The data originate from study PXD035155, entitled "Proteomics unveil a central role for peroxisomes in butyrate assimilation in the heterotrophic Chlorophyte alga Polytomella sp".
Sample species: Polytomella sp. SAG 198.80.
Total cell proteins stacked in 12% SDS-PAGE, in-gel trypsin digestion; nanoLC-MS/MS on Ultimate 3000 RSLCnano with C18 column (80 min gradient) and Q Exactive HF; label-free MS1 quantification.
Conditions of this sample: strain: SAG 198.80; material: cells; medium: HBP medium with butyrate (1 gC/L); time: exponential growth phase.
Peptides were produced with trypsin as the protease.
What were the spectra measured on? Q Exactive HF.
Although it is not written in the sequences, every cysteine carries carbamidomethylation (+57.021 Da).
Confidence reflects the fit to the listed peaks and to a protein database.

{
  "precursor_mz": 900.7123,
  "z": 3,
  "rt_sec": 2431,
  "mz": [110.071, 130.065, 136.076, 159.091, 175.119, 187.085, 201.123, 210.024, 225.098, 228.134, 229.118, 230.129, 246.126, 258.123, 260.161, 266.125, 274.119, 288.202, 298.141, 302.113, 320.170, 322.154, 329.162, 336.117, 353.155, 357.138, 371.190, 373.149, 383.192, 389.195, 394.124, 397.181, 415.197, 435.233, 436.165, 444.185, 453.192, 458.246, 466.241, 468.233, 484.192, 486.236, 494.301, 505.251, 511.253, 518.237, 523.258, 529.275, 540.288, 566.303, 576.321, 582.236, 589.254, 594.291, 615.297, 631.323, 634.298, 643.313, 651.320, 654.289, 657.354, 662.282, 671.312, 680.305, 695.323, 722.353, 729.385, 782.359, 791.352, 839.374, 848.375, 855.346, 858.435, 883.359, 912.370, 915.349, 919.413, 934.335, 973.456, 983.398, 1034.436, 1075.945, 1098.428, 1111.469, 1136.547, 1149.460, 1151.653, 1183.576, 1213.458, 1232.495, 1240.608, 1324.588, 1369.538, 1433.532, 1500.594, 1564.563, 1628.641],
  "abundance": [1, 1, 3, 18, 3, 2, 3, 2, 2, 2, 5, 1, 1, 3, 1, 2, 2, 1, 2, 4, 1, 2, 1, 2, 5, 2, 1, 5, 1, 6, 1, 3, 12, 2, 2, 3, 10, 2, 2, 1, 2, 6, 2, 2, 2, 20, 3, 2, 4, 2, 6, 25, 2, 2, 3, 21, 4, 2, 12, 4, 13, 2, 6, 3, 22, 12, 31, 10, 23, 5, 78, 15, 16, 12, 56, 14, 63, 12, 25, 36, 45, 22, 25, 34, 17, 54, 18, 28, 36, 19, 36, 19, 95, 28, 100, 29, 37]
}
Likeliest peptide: LDWAANLSHQMGYDDAGCIEMM(ox)R
Match probability: 85%
Runners-up: LDWAANLSHQMGYDDAGCIEM(ox)MR (prob. 15%)
Modifications: oxidation on M22
Molecular formula: C112H170N32O38S4
Calculated mass: 2699.1237 Da
Mass error: -3.2 ppm
Share of listed intensity explained: 73%
Precursor neutral mass: 2699.115 Da
Fragment annotation (first sequence): imm. H (110.071), imm. Y (136.076), imm. W (159.091), y1 (175.119), a2 (201.123), b2 (229.118), y2 (322.154), internal WAA (329.162), internal GYD (336.117), internal SHQ (353.155), internal DWA (373.149), y3-CH4SO (389.195), internal YDD (394.124), b3-H2O (397.181), b3 (415.197), y3-NH3 (436.165), internal DWAA (444.185), y3 (453.192), internal LSHQ (466.241), b4-H2O (468.233), internal SHQM (484.192), b4 (486.236), y4-CH4SO (518.237), y4 (582.236), y5-CH4SO (631.323), b11++ (634.298), a6 (643.313), b6-NH3 (654.289), b6 (671.312), y5 (695.323), y6-CH4SO (791.352), y7-CH4SO (848.375), y6 (855.346), y15-CH4SO++ (883.359), y7 (912.370), y15++ (915.349), y8-CH4SO (919.413), y8 (983.398), y9-CH4SO (1034.436), y9 (1098.428), b10 (1136.547), y10-CH4SO (1149.460), y10 (1213.458), b12 (1324.588), y12-CH4SO (1369.538), y12 (1433.532), y13-CH4SO (1500.594), y13 (1564.563), y14-CH4SO (1628.641)